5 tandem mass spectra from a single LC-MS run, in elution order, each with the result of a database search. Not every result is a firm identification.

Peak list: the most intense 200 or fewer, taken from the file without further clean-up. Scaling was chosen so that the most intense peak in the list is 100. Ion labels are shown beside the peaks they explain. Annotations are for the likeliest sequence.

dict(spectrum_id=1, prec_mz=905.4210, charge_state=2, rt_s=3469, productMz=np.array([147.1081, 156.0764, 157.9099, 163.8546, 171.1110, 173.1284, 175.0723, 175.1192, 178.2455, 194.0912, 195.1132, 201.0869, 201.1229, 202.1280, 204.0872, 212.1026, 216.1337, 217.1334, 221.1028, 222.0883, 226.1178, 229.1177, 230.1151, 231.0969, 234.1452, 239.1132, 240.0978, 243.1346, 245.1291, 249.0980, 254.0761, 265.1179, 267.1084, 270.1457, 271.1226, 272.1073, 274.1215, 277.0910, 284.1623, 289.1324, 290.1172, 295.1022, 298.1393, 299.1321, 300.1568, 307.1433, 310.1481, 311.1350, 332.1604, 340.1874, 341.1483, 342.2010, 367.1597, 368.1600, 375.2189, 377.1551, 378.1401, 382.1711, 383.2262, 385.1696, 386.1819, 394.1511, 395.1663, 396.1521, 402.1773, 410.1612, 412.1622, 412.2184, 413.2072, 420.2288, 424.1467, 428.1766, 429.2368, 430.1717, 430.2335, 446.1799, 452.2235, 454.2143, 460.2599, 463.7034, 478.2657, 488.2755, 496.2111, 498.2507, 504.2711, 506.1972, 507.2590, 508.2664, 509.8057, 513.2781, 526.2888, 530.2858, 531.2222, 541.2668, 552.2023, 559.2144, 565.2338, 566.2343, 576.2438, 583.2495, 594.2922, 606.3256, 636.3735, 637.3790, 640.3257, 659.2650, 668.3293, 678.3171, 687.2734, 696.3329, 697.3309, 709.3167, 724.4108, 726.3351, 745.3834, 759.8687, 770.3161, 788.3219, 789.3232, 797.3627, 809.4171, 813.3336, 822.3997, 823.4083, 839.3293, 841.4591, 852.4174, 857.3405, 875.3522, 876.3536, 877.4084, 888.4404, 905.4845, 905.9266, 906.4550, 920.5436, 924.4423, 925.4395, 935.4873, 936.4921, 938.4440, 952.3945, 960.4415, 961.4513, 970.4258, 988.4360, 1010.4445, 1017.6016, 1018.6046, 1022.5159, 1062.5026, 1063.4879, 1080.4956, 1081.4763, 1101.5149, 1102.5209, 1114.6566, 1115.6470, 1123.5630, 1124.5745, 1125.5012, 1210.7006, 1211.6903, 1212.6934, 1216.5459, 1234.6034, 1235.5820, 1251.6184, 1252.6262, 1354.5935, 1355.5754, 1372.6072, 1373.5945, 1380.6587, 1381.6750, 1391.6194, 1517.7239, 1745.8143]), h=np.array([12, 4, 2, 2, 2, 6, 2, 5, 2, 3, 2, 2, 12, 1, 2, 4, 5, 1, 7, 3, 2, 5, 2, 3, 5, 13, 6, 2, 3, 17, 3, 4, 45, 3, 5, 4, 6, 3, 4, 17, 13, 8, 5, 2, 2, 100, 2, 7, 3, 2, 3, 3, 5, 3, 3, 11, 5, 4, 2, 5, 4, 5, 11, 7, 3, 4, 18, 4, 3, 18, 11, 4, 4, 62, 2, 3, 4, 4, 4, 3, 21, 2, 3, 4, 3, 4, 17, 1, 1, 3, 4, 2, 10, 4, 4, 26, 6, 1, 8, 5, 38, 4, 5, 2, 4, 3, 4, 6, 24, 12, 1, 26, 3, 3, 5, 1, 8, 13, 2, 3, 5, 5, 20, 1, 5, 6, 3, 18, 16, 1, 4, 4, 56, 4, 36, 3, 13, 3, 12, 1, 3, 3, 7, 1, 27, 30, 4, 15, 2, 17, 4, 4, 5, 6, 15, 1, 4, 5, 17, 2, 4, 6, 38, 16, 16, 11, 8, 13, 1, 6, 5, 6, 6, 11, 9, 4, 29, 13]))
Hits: no reliable match

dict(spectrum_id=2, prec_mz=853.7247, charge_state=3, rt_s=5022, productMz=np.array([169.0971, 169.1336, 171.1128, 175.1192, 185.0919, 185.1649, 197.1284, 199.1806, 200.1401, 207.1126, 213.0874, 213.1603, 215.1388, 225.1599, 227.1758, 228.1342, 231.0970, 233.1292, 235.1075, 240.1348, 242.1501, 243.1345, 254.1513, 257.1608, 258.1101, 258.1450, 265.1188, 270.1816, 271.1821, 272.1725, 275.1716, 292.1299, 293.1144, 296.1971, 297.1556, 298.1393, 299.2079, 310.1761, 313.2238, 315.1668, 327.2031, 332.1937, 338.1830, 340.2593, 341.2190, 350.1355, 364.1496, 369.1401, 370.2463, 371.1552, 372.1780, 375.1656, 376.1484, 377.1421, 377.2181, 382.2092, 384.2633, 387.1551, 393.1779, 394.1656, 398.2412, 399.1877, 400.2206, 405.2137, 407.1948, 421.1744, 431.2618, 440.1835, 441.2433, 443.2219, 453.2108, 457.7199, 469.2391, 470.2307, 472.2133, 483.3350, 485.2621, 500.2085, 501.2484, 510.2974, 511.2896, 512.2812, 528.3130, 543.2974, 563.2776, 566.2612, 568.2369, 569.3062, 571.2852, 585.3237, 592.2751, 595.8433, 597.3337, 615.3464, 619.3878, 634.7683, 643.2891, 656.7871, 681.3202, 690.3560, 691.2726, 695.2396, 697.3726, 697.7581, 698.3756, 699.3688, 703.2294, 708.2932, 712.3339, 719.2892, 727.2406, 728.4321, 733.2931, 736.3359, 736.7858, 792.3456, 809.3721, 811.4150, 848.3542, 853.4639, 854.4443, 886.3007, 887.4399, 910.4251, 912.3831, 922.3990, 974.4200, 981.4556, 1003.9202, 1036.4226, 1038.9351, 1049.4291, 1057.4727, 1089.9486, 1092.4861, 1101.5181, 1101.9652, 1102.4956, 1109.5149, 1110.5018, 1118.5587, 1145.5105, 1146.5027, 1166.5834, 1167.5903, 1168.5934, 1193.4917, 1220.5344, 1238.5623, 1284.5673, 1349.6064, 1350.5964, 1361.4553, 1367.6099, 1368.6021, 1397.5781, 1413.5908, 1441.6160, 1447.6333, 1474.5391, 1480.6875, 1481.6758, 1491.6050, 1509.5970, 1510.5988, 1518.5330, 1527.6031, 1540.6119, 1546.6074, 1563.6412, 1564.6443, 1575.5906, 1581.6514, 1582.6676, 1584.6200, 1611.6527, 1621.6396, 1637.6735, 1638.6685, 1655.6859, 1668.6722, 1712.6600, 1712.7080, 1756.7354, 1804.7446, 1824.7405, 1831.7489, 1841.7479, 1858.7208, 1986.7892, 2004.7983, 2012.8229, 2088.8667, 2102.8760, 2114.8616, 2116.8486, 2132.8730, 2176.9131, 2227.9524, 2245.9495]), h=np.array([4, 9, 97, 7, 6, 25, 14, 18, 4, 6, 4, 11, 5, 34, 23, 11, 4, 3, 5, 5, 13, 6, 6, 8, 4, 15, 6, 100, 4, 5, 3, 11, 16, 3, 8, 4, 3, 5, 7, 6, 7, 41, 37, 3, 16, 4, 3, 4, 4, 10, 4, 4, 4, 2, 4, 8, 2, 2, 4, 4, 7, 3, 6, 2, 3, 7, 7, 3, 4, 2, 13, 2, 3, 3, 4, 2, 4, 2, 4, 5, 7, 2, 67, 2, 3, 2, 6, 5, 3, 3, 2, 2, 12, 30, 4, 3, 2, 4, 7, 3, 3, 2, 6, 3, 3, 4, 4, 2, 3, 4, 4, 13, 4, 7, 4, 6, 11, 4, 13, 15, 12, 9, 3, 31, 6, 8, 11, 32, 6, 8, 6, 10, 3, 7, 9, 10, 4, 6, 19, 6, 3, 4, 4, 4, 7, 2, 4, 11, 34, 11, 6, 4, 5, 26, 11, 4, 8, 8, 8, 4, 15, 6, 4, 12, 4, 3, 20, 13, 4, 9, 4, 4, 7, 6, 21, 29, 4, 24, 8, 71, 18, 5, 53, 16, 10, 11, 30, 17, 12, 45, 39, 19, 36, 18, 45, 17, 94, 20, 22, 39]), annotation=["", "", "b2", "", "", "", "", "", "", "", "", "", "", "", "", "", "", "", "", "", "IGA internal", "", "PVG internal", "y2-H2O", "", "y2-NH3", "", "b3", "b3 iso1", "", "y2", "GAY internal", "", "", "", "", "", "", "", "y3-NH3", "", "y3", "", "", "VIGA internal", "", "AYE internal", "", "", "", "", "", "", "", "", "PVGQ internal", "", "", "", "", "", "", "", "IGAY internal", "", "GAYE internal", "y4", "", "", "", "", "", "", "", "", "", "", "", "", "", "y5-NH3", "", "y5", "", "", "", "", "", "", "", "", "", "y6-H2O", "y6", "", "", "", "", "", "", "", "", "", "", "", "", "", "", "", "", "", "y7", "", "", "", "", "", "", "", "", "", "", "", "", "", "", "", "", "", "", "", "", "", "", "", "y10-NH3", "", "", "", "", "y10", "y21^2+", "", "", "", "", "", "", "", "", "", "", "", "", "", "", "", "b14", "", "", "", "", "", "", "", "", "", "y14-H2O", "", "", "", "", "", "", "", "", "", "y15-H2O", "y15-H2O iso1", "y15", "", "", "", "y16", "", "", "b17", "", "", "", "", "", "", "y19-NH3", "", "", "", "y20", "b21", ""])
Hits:
- GLVIGAYETPSGEEC(cam)TELSPVGQK, carrying a calcium ion in place of two protons (+37.947 Da) at an undetermined site	low, 40%
- something else	low, 60%

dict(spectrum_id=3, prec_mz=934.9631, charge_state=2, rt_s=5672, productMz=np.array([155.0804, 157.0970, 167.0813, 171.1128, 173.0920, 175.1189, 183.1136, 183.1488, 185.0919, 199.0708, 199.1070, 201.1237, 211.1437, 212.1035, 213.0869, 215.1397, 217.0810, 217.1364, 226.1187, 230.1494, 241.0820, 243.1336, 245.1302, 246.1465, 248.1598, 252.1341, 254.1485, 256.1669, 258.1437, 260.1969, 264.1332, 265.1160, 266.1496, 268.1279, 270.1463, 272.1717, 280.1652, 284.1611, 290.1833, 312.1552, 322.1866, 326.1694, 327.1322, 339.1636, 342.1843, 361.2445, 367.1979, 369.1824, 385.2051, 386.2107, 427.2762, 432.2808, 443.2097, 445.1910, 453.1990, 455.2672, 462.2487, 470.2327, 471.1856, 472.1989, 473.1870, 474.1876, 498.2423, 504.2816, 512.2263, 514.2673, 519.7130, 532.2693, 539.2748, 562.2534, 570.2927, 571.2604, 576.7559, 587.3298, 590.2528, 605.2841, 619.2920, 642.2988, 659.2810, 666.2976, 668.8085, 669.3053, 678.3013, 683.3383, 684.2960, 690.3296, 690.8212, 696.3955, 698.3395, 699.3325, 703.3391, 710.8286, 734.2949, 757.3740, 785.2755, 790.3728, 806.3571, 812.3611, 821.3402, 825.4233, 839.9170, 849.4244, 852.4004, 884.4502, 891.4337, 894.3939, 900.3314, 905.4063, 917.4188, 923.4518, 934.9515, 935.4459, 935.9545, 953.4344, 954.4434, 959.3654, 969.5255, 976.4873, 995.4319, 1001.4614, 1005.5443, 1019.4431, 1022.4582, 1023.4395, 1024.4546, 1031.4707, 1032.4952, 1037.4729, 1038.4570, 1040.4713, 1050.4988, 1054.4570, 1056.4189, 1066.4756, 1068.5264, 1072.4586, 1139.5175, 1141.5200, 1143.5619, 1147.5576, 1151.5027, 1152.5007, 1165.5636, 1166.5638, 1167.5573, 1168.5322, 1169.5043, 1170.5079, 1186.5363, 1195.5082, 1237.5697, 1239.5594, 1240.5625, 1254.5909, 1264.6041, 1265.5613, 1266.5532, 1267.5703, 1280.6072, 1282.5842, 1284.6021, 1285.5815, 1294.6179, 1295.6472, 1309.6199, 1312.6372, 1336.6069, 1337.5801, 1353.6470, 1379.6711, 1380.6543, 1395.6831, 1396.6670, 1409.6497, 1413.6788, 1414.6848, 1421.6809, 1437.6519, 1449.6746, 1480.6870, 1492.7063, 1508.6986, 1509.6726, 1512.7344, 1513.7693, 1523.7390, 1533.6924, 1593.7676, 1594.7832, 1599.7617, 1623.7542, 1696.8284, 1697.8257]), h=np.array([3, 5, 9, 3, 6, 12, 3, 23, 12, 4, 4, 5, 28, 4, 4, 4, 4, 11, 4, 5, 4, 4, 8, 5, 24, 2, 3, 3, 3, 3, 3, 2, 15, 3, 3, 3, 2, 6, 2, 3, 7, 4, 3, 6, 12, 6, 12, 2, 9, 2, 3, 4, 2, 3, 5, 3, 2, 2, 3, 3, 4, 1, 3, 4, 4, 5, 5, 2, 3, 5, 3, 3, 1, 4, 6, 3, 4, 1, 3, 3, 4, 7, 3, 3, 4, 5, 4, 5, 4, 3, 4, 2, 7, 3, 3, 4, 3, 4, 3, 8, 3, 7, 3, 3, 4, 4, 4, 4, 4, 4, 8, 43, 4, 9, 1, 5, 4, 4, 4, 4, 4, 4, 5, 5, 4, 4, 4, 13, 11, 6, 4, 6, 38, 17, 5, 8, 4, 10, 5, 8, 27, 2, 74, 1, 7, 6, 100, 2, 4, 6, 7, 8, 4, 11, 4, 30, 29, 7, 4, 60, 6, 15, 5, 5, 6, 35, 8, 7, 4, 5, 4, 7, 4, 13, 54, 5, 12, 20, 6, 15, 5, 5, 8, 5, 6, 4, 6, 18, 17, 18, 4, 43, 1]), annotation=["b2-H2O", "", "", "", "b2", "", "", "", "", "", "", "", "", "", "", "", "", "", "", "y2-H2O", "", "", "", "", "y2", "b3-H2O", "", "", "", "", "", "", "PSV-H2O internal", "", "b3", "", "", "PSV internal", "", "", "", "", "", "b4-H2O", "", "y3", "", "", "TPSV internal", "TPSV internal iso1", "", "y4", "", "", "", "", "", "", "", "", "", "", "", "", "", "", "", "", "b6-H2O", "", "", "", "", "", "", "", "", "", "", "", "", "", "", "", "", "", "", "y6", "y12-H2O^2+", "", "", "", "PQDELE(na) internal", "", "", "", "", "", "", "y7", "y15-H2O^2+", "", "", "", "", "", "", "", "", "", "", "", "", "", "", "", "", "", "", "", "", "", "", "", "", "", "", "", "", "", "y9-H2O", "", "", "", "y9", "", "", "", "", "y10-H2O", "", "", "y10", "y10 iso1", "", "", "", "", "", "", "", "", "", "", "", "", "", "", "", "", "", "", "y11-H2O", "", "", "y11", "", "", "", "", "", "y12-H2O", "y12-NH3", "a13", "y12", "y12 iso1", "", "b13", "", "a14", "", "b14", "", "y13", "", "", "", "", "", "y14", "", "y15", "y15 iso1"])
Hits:
- ATPSVTFPQDELEALTK plus a sodium ion in place of a proton (+21.982 Da), site not determined	fairly high, 90%

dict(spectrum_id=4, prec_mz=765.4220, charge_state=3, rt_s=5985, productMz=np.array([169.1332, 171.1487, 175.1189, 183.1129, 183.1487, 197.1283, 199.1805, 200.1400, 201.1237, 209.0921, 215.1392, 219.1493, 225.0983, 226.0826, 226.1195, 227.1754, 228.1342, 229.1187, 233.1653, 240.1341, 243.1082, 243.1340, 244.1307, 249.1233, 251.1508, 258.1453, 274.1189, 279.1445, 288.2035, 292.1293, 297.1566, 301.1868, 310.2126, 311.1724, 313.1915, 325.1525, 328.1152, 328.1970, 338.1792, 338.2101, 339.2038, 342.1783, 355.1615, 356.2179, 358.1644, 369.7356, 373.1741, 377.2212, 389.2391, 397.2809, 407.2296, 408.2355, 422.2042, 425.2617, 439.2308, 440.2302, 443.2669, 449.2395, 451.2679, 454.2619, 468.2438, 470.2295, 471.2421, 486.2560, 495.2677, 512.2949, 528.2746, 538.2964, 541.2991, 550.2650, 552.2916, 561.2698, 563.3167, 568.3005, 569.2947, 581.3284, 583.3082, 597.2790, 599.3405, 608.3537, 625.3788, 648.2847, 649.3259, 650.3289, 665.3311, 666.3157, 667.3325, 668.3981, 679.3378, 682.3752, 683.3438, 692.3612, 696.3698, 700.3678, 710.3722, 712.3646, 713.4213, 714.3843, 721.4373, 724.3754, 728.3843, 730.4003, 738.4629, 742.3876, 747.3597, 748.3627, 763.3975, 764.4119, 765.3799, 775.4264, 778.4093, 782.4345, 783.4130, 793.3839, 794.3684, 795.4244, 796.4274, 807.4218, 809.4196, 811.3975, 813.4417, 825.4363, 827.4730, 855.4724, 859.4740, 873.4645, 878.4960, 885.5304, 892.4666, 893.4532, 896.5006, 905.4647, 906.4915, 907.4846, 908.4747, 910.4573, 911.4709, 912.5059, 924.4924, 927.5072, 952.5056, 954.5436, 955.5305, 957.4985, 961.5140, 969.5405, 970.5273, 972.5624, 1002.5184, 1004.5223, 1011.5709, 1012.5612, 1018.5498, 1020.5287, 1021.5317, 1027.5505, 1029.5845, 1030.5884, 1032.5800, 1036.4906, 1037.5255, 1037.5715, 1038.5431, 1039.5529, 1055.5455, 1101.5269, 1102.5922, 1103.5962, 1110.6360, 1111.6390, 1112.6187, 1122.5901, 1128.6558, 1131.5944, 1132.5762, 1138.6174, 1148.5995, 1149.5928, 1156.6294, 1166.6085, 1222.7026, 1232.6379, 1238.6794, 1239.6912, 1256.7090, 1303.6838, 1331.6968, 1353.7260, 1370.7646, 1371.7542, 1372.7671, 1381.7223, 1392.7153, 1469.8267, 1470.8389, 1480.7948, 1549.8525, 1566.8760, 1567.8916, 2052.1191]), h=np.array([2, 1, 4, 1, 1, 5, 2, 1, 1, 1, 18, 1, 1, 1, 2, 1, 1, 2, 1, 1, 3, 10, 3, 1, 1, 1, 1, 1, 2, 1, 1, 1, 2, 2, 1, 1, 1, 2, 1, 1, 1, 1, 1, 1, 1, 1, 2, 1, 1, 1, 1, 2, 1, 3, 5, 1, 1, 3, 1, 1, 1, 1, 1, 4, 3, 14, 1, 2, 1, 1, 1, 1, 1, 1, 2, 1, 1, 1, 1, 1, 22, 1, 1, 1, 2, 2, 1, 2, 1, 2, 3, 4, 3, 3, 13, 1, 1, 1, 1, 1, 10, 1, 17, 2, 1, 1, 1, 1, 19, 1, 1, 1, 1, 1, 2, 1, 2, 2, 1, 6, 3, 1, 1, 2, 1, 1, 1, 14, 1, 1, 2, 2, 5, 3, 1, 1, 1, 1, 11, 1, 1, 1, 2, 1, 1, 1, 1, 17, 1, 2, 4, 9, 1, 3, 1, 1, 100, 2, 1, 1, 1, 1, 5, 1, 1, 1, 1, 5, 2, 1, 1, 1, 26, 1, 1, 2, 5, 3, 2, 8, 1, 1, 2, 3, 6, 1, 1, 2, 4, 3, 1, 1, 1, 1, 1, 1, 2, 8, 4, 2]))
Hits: no reliable match

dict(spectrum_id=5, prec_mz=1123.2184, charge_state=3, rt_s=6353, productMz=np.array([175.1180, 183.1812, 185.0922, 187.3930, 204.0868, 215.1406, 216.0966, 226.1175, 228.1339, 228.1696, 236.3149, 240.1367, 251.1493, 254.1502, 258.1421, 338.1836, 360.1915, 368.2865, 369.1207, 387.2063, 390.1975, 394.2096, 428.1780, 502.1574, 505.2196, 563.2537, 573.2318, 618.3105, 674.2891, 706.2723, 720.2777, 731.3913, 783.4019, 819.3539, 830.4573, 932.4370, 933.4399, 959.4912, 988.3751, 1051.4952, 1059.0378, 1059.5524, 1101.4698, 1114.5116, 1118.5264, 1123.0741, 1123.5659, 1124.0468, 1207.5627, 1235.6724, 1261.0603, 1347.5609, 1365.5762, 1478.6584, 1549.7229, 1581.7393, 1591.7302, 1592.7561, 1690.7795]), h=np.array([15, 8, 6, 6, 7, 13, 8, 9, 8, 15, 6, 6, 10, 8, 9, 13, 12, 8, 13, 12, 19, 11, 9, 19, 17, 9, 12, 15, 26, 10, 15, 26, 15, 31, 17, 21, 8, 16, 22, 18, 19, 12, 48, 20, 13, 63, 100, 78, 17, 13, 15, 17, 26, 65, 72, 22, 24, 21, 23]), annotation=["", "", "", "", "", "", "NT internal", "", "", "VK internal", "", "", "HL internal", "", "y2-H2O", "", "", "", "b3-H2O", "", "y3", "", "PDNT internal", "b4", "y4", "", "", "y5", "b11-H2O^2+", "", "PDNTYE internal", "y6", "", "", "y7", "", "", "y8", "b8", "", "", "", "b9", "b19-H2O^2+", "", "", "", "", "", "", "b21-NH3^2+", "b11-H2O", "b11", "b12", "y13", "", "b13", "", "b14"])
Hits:
- C(pyrocam)KDDVYSHLYTLIVKPDNTYEVLIDNEK	low, 40%
- something else	low, 60%

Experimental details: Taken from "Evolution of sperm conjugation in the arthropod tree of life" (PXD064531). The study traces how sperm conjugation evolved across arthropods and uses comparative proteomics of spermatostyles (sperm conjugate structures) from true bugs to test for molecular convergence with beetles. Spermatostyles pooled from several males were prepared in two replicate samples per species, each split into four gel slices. enzyme=trypsin. Instrument of acquisition: Orbitrap Fusion Lumos.